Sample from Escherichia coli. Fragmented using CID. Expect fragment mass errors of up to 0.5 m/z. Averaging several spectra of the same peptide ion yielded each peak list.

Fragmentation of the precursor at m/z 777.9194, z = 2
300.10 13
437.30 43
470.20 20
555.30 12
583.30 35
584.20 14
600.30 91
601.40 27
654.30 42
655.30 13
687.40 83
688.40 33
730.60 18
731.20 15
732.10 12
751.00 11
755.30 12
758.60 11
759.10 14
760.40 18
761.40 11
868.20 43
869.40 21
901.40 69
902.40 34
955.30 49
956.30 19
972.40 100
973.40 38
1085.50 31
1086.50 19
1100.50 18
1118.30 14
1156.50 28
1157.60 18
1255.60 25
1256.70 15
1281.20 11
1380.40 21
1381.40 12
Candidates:
#1 LWVAIADVSYYVR (confidence 0.99)
Mods: none
Calculated mass: 1553.8242 Da
Matched intensity: 72%
Taxon: Escherichia coli
Ions assigned:
300.10 → b2
437.30 → y3
470.20 → b4
555.30 → a5
583.30 → b5
584.20 → b5 13C
600.30 → y4
601.40 → y4 13C
654.30 → b6
655.30 → b6 13C
687.40 → y5
688.40 → y5 13C
901.40 → y7
902.40 → y7 13C
972.40 → y8
973.40 → y8 13C
1085.50 → y9
1086.50 → y9 13C
1100.50 → b10-H2O
1156.50 → y10
1157.60 → y10 13C
1255.60 → y11
1256.70 → y11 13C